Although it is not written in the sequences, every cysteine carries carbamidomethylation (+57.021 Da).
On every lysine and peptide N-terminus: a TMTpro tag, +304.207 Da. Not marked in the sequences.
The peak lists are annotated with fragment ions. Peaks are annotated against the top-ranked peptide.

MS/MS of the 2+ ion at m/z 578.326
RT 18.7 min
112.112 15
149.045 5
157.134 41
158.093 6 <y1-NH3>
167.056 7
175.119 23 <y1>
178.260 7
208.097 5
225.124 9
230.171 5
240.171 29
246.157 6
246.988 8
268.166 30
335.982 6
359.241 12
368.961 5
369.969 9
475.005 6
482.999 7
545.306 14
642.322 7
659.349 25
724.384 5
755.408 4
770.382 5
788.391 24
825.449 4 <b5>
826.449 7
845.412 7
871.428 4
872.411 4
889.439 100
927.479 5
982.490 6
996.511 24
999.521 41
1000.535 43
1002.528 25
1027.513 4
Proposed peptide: QYSAAVGR
Confidence: 90%
Modifications: only the fixed ones
Molecular formula: C44[13C]7H83N13[15N]2O15
Calculated mass: 1154.6369 Da
Bonds covered: 2 of 7
Neutral mass: 1154.637 Da
Order not fixed by the main ion series: Q1-A5, V6-G7

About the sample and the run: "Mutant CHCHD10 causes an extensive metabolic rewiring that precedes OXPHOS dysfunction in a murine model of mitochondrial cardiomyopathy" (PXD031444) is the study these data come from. Species: Mus musculus. Sample conditions: material: heart. Cleavage enzyme: trypsin. Fragmentation: HCD; instrument: Orbitrap Fusion Lumos.